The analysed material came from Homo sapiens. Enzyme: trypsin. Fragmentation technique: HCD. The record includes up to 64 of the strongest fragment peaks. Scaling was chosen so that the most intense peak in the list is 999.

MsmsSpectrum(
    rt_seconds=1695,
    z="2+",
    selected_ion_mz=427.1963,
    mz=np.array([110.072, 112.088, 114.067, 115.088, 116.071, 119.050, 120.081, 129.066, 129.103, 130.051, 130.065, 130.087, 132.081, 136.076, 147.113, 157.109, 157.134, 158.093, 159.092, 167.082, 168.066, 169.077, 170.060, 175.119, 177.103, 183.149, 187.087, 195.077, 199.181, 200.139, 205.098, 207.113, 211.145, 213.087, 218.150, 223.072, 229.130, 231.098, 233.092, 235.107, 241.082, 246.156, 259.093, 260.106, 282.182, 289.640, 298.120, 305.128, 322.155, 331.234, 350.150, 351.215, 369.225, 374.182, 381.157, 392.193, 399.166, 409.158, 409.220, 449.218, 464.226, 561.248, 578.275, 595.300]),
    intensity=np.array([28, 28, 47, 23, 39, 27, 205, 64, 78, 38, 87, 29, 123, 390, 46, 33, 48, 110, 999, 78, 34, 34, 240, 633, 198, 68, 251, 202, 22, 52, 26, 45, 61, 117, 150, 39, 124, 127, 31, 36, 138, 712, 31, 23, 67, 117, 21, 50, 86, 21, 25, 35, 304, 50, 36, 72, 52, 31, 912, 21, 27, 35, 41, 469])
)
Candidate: EEWYAR
How sure: strong
Molecular formula: C39H52N10O12
Calculated mass: 852.3766 Da
Error: +1.7 ppm
Intensity explained: 61%
Fragment matches: 112.088 (imm(R-NH3)), 136.076 (imm(Y)), 157.109 (y1-H2O), 158.093 (y1-NH3), 159.092 (imm(W)), 175.119 (y1), 207.113 (internal YA-CO), 229.130 (y2-NH3), 231.098 (a2), 235.107 (internal YA), 241.082 (b2-H2O), 246.156 (y2), 259.093 (b2), 289.640 (y4-NH3++), 322.155 (internal WY-CO), 350.150 (internal WY), 392.193 (y3-NH3), 409.220 (y3), 578.275 (y4-NH3), 595.300 (y4)